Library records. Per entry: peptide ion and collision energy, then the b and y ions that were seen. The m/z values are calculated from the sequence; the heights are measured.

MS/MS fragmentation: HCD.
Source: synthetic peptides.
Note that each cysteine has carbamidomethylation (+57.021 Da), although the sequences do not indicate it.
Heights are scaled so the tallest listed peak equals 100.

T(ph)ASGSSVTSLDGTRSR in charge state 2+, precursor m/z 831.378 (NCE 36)
(175.119,20) y1
(262.151,13) y2
(496.760,10) y9(2+)
(546.294,6) y10(2+)
(576.321,100) y5
(589.810,6) y11(2+)
(661.837,8) y13(2+)
(691.348,7) y6
(705.353,15) y14(2+)
(740.871,71) y15(2+)
(992.512,8) y9

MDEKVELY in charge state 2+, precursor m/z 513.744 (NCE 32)
(182.081,100) y1
(247.075,24) b2
(295.165,18) y2
(366.665,2) b6(2+)
(376.117,13) b3
(424.208,1) y3
(504.212,11) b4
(523.276,1) y4
(603.281,18) b5
(651.371,10) y5
(732.323,50) b6
(780.414,16) y6
(845.407,19) b7
(895.441,28) y7

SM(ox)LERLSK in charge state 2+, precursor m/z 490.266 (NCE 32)
(147.113,25) y1
(234.145,18) y2
(235.075,30) b2
(317.155,4) b5(2+)
(347.229,4) y3
(348.159,5) b3
(373.232,11) y6(2+)
(417.213,2) b7(2+)
(446.750,15) y7(2+)
(477.201,1) b4
(503.330,15) y4
(632.373,38) y5
(633.302,6) b5
(745.457,100) y6
(833.419,13) b7
(892.492,1) y7